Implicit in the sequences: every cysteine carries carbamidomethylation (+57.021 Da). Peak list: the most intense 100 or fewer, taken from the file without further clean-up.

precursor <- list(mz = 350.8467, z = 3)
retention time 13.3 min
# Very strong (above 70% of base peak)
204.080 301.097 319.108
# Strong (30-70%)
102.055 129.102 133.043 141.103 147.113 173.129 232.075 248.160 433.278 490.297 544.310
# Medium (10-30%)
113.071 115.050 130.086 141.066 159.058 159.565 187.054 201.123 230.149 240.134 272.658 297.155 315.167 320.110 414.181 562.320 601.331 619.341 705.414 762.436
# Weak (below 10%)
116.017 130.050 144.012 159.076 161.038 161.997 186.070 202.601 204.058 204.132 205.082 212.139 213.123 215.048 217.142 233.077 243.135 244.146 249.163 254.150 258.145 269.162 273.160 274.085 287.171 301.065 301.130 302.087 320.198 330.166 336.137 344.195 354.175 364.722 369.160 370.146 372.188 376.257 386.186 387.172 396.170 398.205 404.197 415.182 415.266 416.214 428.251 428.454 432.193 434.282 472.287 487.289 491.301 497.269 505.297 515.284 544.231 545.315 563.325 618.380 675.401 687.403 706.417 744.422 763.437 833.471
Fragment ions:
147.113,y1+
248.160,y2+
490.297,y3+
619.341,y4+
232.075,b2+
319.108,b3+
432.193,b4+
129.102,y1-H2O+
130.086,y1-NH3+
230.149,y2-H2O+
472.287,y3-H2O+
601.331,y4-H2O+
301.097,b3-H2O+
414.181,b4-H2O+
133.043,a1+
204.080,a2+
404.197,a4+
141.066,internal-AS-H2O
159.076,internal-AS
173.129,internal-SL-CO
201.123,internal-SL
243.135,internal-LE
330.166,internal-SLE
344.195,internal-K[GG]T
354.175,internal-EK[GG]-H2O
372.188,internal-EK[GG]
102.055,E immonium
205.082,a2+ M+1
233.077,b2+ M+1
249.163,y2+ M+1
320.110,b3+ M+1
415.182,b4-H2O+ M+1
491.301,y3+ M+1
Interpretation: CASLEK[GG]TK
Match confidence: very strong, 99%
Modifications: a diglycine remnant of ubiquitin on K6 | Calculated monoisotopic mass: 1049.5175 Da | Mass error: +0.7 ppm | Matched intensity: 58% | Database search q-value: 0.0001 | Observed mass: 1049.518 Da

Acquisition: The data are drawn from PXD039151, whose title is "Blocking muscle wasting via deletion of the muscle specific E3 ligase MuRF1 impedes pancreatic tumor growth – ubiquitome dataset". Biological source: Mus musculus. Tibialis anterior muscles pooled per group (3-6 mice), proteins extracted and trypsin digested, diGly (K-ε-GG) peptides enriched with the PTMScan Ubiquitin Remnant Motif kit, LC-MS/MS on Orbitrap Fusion Lumos. The peptides result from digestion with trypsin. For these measurements the instrument was Orbitrap Fusion Lumos and fragmentation was done by HCD.